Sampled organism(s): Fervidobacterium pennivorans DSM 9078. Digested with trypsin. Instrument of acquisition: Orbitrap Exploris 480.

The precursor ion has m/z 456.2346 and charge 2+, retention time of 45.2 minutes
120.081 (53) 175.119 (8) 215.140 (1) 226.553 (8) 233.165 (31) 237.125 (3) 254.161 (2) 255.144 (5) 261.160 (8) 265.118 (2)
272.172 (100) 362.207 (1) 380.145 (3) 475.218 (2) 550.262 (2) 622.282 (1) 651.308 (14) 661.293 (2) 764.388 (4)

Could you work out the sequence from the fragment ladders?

Precursor at m/z 456.2346 and 2+, hence neutral mass 910.455 Da.

y ladder, starting at 19.018 for water plus a proton, read from the C-terminus:
y1 175.119: +156.101 = R
y2 272.172: +97.053 = P
y4 550.262: +278.090 = perhaps D + Y, or F + M, or M + M(+15.99) (order unknown)
y5 651.308: +101.046 = T
y6 764.388: +113.080 = L/I
Taking the last y ion from MH+ leaves 147.07 = F

Start at 1.007 (a proton) and follow the b series from the N-terminus:
b2 261.160: +260.153 = perhaps F + L/I (order unknown)
b3 362.207: +101.047 = T

Combined: FLT[278.090 Da]PR. These steps give only the mass of each gap. L stands for leucine or isoleucine, which have the same mass.

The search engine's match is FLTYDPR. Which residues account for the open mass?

278.090 Da is YD, whose residues add up to 278.090.
Its calculated mass is 910.455 Da, and the precursor gives 910.455.

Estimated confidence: very strong, 99%
Annotation: {"y2": 272.172, "F immonium": 120.081, "a2": 233.165, "y5": 651.308, "y1": 175.119, "b2": 261.160, "y2-NH3": 255.144, "y6": 764.388, "internal-TY-CO": 237.125, "internal-TYD": 380.145, "internal-TY": 265.118, "y2-H2O": 254.161, "y4": 550.262, "b5-H2O": 622.282, "internal-LT": 215.140, "b3": 362.207}